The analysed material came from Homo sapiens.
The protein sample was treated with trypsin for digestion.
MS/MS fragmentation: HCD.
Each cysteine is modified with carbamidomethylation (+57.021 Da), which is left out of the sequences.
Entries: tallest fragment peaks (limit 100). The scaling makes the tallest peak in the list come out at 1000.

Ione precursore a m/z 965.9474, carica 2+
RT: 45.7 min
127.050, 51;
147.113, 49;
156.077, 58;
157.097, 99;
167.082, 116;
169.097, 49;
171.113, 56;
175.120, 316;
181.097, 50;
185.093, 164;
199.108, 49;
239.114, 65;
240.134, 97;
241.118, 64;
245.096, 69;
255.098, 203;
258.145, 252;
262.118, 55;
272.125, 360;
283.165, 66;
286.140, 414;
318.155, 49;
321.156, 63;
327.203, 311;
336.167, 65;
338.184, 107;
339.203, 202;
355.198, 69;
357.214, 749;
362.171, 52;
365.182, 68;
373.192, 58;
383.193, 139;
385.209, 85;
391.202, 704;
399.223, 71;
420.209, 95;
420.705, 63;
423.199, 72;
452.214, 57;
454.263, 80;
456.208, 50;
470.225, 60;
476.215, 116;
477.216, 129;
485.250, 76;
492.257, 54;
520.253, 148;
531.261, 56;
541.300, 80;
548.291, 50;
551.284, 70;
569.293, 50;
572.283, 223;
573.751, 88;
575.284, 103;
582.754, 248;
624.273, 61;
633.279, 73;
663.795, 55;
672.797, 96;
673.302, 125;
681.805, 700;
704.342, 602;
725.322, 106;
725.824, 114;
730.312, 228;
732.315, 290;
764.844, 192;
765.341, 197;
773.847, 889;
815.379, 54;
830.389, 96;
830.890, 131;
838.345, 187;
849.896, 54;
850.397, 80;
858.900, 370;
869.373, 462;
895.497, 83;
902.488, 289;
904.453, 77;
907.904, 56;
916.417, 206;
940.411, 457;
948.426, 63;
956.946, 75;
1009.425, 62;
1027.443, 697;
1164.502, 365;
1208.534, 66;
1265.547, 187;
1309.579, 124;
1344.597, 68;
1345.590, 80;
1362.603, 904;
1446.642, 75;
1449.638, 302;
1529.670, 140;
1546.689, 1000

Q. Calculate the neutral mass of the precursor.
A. Take the m/z, subtract 1.00728, multiply what remains by 2, and you get 1929.880 Da.

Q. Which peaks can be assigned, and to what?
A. 175.120 y1; 338.184 y2; 485.250 y3; 572.283 y4; 732.315 y5; 869.373 y6; 940.411 y7; 1027.443 y8; 1164.502 y9; 582.754 y9++; 1265.547 y10; 633.279 y10++; 1362.603 y11; 681.805 y11++; 1449.638 y12; 725.322 y12++; 1546.689 y13; 773.847 y13++; 830.389 y14++; 858.900 y15++; 916.417 y16++; 272.125 b3; 385.209 b4; 569.293 b6; 904.453 b9; 1446.642 b14; 321.156 y2-NH3; 1009.425 y8-H2O; 573.751 y9-H2O++; 624.273 y10-H2O++; 1344.597 y11-H2O; 672.797 y11-H2O++; 1529.670 y13-NH3; 764.844 y13-H2O++; 765.341 y13-NH3++; 849.896 y15-H2O++; 907.904 y16-NH3++; 255.098 b3-NH3; 551.284 b6-H2O; 357.214 a4; 541.300 a6; 956.946 parent-H2O++; 157.097 int(PS-CO); 167.082 int(PS-H2O); 171.113 int(GL); 181.097 int(PT-H2O); 185.093 int(PS); 199.108 int(PT); 239.114 int(TH); 286.140 int(N(+0.98)GL); 318.155 int(PTH-H2O); 336.167 int(PTH); 355.198 int(GLPS); 383.193 int(N(+0.98)GLP); 423.199 int(SPTH); 520.253 int(PSPTH); 673.302 y11-H2O++ M+1; 725.824 y12++ M+1; 830.890 y14++ M+1; 850.397 y15-H2O++ M+1; 1345.590 y11-H2O M+1

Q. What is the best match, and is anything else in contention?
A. VN(+0.98)GLPSPTHSAHCSFYR
Conf.: almost certain

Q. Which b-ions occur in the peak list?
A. b3, b4, b6, b9 and b14.

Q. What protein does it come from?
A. Serine/threonine-protein kinase DCLK1 (DCLK1, O15075), residues 27 to 43.

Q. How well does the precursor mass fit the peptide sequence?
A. theoretical_mz=965.9469; error=+0.6 ppm.